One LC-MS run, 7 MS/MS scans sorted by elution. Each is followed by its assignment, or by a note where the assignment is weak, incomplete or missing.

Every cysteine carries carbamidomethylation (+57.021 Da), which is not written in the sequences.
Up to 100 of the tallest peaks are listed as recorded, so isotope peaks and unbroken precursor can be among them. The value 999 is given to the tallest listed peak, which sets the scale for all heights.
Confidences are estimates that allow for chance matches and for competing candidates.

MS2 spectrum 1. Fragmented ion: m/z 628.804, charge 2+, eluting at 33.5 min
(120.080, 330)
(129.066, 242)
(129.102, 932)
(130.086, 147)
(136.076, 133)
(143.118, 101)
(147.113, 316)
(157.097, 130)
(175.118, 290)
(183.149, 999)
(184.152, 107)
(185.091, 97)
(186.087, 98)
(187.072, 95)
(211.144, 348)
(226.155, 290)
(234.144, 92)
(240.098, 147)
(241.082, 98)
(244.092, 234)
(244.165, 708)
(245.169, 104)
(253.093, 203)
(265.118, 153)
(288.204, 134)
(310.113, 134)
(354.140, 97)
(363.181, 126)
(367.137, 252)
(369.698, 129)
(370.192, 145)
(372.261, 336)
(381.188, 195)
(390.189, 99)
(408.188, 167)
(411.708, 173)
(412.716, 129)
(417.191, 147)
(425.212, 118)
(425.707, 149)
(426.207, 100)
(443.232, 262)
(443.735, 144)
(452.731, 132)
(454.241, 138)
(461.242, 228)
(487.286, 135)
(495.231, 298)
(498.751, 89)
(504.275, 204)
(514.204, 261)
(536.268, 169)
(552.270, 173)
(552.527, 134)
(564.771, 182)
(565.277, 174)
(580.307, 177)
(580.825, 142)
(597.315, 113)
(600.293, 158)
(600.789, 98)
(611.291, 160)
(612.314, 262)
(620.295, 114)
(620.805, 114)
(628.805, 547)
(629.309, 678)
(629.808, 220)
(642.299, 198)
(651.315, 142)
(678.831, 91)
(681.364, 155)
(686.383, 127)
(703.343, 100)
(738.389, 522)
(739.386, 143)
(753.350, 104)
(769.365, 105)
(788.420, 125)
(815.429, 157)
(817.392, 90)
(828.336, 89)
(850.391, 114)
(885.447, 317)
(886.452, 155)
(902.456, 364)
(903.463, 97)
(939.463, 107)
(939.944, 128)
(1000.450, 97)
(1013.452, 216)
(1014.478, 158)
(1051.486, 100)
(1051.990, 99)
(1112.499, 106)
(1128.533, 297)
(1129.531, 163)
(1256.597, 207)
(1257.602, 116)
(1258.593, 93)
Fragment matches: [(120.080, "imm F"), (129.066, "b2+"), (129.102, "y1-H2O+"), (130.086, "y1-NH3+"), (147.113, "y1+"), (186.087, "b3+"), (226.155, "y2-H2O+"), (244.092, "internal GGE"), (244.165, "y2+"), (245.169, "y2+ 13C"), (310.113, "internal GHD"), (354.140, "b5-H2O+"), (367.137, "internal GGHD"), (369.698, "y7++"), (372.261, "y3+"), (381.188, "internal HDK"), (443.232, "y8++"), (443.735, "y8++ 13C"), (487.286, "y4+"), (498.751, "y9-H2O++"), (536.268, "y10++"), (564.771, "y11++"), (565.277, "y11++ 13C"), (600.293, "y12++"), (600.789, "y12++ 13C"), (620.295, "precursor-NH3++"), (628.805, "precursor++"), (629.309, "precursor++ 13C"), (629.808, "precursor++ 13C2"), (681.364, "y6+"), (738.389, "y7+"), (739.386, "y7+ 13C"), (885.447, "y8+"), (886.452, "y8+ 13C"), (1013.452, "b11+"), (1128.533, "y11+"), (1129.531, "y11+ 13C"), (1256.597, "precursor+"), (1257.602, "precursor+ 13C")]
What it could be:
1. GAGGEFGGHDKPK, 99%
Molecular formula: C54H81N17O18
Neutral mass: 1255.593 Da
Peptide ends: one end was not made by the enzyme
Order not fixed by the main ion series: G4-E5, G8-H9

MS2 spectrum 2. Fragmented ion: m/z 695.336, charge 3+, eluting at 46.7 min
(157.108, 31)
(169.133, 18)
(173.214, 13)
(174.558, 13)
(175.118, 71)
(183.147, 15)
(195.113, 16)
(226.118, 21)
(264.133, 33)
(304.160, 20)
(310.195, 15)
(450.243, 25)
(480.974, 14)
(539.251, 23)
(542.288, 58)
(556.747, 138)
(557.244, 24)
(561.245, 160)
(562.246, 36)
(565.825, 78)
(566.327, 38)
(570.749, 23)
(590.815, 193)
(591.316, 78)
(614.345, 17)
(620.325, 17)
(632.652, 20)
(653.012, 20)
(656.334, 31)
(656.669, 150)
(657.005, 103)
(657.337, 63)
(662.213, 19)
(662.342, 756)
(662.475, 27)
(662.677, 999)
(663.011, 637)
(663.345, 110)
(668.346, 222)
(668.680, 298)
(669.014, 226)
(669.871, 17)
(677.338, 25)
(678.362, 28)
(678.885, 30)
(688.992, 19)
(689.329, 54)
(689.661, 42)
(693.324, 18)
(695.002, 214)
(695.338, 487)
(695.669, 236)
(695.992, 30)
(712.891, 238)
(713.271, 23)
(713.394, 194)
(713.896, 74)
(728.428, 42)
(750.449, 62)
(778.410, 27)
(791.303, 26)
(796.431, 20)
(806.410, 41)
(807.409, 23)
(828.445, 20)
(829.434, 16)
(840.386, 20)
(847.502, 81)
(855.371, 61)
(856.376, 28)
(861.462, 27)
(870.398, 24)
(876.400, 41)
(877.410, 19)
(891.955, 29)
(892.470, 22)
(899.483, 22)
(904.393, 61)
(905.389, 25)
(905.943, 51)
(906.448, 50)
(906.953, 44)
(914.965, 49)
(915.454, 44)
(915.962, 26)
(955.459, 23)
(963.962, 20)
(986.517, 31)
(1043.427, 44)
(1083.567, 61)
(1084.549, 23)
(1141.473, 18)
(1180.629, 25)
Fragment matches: [(157.108, "y1-H2O+"), (175.118, "y1+"), (226.118, "internal PQ"), (304.160, "y2+"), (561.245, "y4+"), (562.246, "y4+ 13C"), (565.825, "b10++"), (566.327, "b10++ 13C"), (614.345, "b11++"), (662.342, "precursor-H3PO4+++"), (662.677, "precursor-H3PO4+++ 13C"), (663.011, "precursor-H3PO4+++ 13C2"), (663.345, "precursor-H3PO4+++ 13C3"), (669.871, "b12-NH3++"), (677.338, "b6+"), (688.992, "precursor-H2O+++"), (689.329, "precursor-NH3+++"), (689.661, "precursor-NH3+++ 13C"), (695.002, "precursor+++"), (695.338, "precursor+++ 13C"), (695.669, "precursor+++ 13C2"), (712.891, "b13-H3PO4++"), (713.394, "b13-H3PO4++ 13C"), (713.896, "b13-H3PO4++ 13C2"), (855.371, "y7-H3PO4+"), (856.376, "y7-H3PO4+ 13C"), (861.462, "b8+"), (905.943, "b16-H3PO4++"), (906.448, "b16-H3PO4++ 13C"), (906.953, "b16-H3PO4++ 13C2"), (914.965, "y16-H3PO4++"), (963.962, "y16++")]
What it could be:
1. RQSFASLALRPQS[Phospho]PCER as its M+1 isotope, 95%
Molecular formula: C84H140N29O29PS
Neutral mass: 2082.986 Da (M+1 peak)
Order not fixed by the main ion series: Q2-S6, L7-A8, L9-R10, Q12-S13, P14-C15
Likely also present: T[Phospho]PRDSPGIPPSAGAHQLFR/3 at m/z 695.34, with y7+ 828.445, y8+ 899.483, b8+ 904.393, y9+ 986.517, y10+ 1083.567, y11+ 1180.629

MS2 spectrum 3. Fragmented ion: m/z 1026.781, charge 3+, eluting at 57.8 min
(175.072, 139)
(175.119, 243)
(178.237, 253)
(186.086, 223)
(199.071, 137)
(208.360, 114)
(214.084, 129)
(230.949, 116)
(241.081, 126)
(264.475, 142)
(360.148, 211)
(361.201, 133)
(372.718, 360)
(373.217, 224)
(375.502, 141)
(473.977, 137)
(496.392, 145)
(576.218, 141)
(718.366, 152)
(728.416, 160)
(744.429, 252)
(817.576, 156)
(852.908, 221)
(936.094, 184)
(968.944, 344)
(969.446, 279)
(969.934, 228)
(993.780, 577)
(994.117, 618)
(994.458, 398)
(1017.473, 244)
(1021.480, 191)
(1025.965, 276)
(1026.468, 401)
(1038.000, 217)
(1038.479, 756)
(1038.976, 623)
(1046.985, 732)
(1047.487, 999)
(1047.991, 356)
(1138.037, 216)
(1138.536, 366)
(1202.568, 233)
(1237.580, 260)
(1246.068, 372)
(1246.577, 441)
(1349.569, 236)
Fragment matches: [(175.072, "b2+"), (175.119, "y1+"), (186.086, "internal GQ"), (214.084, "b3-H2O+"), (360.148, "b4+"), (361.201, "y2+"), (372.718, "y5++"), (373.217, "y5++ 13C"), (576.218, "b6+"), (744.429, "y5+"), (993.780, "precursor-H3PO4+++"), (994.117, "precursor-H3PO4+++ 13C"), (994.458, "precursor-H3PO4+++ 13C2"), (1038.000, "y16-H2O++"), (1038.479, "y16-NH3++"), (1038.976, "y16-NH3++ 13C"), (1046.985, "y16++"), (1047.487, "y16++ 13C"), (1047.991, "y16++ 13C2"), (1138.037, "y18-H3PO4++"), (1138.536, "y18-H3PO4++ 13C"), (1202.568, "y19-H3PO4++"), (1246.068, "y20-H3PO4++"), (1246.577, "y20-H3PO4++ 13C")]
What it could be:
1. SSGQESES[Phospho]IPEYTAEEEREDNRLWR as its M+1 isotope, 80%
2. SSGQES[Phospho]ESIPEYTAEEEREDNRLWR as its M+1 isotope, 5%
Neutral mass: 3077.321 Da (M+1 peak)

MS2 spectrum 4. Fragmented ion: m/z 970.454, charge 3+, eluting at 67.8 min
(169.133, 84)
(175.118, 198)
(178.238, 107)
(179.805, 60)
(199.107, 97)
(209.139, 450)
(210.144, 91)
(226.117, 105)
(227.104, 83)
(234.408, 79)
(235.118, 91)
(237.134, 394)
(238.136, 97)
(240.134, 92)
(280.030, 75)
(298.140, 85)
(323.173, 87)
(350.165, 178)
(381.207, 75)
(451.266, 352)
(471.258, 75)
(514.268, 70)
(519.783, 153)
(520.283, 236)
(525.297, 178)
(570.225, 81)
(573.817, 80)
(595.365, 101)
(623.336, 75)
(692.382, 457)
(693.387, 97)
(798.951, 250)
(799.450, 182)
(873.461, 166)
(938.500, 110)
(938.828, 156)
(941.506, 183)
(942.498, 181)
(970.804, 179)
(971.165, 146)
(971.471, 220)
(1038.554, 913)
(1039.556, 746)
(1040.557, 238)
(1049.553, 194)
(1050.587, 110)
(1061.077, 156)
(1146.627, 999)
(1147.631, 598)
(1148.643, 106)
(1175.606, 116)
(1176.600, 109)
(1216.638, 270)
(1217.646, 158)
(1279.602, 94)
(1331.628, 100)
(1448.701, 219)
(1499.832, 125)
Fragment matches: [(175.118, "y1+")]
What it could be:
1. STPMNPANT[Phospho]IRKMHSGNSVSQRPYR, 30%
Neutral mass: 2908.340 Da

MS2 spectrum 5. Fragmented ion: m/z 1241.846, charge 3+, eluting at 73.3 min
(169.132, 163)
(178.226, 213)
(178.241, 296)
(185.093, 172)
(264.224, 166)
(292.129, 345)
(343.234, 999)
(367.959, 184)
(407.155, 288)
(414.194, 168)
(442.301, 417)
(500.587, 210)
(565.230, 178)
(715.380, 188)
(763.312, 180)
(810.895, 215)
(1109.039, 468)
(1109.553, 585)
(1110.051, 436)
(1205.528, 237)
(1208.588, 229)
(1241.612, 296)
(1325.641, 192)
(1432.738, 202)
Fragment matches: [(343.234, "y3+"), (407.155, "internal YQD"), (442.301, "y4+"), (565.230, "b5+"), (810.895, "y14++"), (1109.039, "y19++")]
What it could be:
1. SAYQDYDS[Phospho]DS[Phospho]DVPEELKRDYVDEQTGDVPVK as its M+1 isotope, 20%
2. SAYQDY[Phospho]DSDS[Phospho]DVPEELKRDYVDEQTGDVPVK as its M+1 isotope, 5%
3. SAYQDY[Phospho]DS[Phospho]DSDVPEELKRDYVDEQTGDVPVK as its M+1 isotope, 5%
4. S[Phospho]AYQDYDSDS[Phospho]DVPEELKRDYVDEQTGDVPVK as its M+1 isotope, 5%
Neutral mass: 3722.516 Da (M+1 peak)

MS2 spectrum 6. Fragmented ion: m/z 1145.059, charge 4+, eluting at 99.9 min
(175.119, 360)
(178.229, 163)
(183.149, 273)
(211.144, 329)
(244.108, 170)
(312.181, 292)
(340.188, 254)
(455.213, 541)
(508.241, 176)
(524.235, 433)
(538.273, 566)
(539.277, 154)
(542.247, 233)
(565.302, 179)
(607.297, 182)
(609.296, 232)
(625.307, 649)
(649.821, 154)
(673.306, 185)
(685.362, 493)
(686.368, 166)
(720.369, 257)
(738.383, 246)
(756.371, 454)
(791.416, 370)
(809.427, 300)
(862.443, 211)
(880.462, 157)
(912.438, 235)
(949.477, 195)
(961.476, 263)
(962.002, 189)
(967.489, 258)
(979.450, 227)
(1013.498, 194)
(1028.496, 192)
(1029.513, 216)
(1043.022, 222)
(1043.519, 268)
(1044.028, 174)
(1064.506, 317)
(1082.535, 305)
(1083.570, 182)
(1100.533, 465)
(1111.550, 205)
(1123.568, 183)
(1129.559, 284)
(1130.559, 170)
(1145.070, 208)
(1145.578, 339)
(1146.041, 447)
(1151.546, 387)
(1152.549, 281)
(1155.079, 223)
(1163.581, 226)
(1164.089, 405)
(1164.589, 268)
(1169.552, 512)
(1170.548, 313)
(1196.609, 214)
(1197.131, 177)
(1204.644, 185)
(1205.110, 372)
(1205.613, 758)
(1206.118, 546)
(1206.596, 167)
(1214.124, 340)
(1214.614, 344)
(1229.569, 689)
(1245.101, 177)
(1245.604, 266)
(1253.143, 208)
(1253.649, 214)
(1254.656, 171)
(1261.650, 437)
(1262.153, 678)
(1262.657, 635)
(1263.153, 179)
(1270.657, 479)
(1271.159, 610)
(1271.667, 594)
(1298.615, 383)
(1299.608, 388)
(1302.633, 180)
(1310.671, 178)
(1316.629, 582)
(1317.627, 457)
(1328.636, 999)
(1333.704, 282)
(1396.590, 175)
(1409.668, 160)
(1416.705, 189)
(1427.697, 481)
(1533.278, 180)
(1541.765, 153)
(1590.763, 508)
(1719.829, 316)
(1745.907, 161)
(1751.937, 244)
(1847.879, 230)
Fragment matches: [(175.119, "y1+"), (183.149, "internal PL-CO"), (211.144, "internal PL"), (312.181, "y2+"), (340.188, "internal PLE"), (455.213, "internal PLED"), (538.273, "y4+"), (539.277, "y4+ 13C"), (607.297, "y5-H2O+"), (625.307, "y5+"), (649.821, "y12-H2O++"), (673.306, "b5+"), (720.369, "y6-H2O+"), (738.383, "y6+"), (791.416, "y7-H2O+"), (809.427, "y7+"), (862.443, "y8-H2O+"), (880.462, "y8+"), (949.477, "y9-H2O+"), (961.476, "b17++"), (967.489, "y9+"), (1028.496, "b8+"), (1043.022, "b18++"), (1043.519, "b18++ 13C"), (1044.028, "b18++ 13C2"), (1064.506, "y10-H2O+"), (1082.535, "y10+"), (1111.550, "b9-H2O+"), (1129.559, "b9+"), (1130.559, "b9+ 13C"), (1151.546, "y11-H2O+"), (1152.549, "y11-H2O+ 13C"), (1155.079, "b20-NH3++"), (1163.581, "b20++"), (1164.089, "b20++ 13C"), (1164.589, "b20++ 13C2"), (1169.552, "y11+"), (1170.548, "y11+ 13C"), (1205.110, "b21-H2O++"), (1205.613, "b21-NH3++"), (1206.118, "b21-NH3++ 13C"), (1214.124, "b21++"), (1261.650, "b22-H2O++"), (1262.153, "b22-H2O++ 13C"), (1262.657, "b22-H2O++ 13C2"), (1263.153, "b22-H2O++ 13C3"), (1270.657, "b22++"), (1271.159, "b22++ 13C"), (1271.667, "b22++ 13C2"), (1298.615, "y12-H2O+"), (1299.608, "y12-NH3+"), (1310.671, "b23-NH3++"), (1316.629, "y12+"), (1317.627, "y12+ 13C")]
What it could be:
1. RSWQDLIETPLTSSGLHYLQTLPLEDS[Phospho]VFSDSAAISPEHR as its M+1 isotope, 50%
2. RSWQDLIETPLTSSGLHYLQTLPLEDSVFSDS[Phospho]AAISPEHR as its M+1 isotope, 30%
3. RSWQDLIETPLTSSGLHYLQTLPLEDSVFS[Phospho]DSAAISPEHR as its M+1 isotope, 10%
4. RSWQDLIETPLTSSGLHYLQT[Phospho]LPLEDSVFSDSAAISPEHR as its M+1 isotope, 5%
Neutral mass: 4576.207 Da (M+1 peak)

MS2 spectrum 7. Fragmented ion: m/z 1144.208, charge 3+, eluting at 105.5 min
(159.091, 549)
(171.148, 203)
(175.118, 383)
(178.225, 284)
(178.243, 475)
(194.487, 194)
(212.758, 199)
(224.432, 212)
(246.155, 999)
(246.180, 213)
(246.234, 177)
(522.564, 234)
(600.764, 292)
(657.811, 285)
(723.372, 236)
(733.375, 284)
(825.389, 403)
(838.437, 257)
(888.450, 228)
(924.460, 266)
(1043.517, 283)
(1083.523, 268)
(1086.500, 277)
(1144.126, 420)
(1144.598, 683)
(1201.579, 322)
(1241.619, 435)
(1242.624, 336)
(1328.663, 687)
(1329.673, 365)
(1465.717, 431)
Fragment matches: [(159.091, "imm W"), (175.118, "y1+"), (246.155, "y2+"), (825.389, "y7+"), (838.437, "y15++"), (924.460, "y8+"), (1241.619, "y11+"), (1242.624, "y11+ 13C"), (1328.663, "y12+"), (1329.673, "y12+ 13C"), (1465.717, "y13+")]
What it could be:
1. LSWGTENLDNVALSSS[Phospho]PIHSGFLVSFMVDAR as its M+1 isotope, 35%
2. LSWGTENLDNVALS[Phospho]SSPIHSGFLVSFMVDAR as its M+1 isotope, 10%
3. LSWGTENLDNVALSS[Phospho]SPIHSGFLVSFMVDAR as its M+1 isotope, 10%
4. LS[Phospho]WGTEN[Deamidated]LDNVALSSSPIHSGFLVSFMVDAR, 10%
Neutral mass: 3429.602 Da (M+1 peak)

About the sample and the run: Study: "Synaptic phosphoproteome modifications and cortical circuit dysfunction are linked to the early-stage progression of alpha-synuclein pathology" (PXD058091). Source organism: Mus musculus. Sample conditions: strain: C57; material: sensorimotor cortex homogenate; treatment: alpha-synuclein preformed fibrils; time: 3 months post-injection; extract: phosphopeptide enrichment (PolyMAC). The enzyme used for digestion was trypsin. MS2 spectra: HCD, acquired on Orbitrap Fusion Lumos.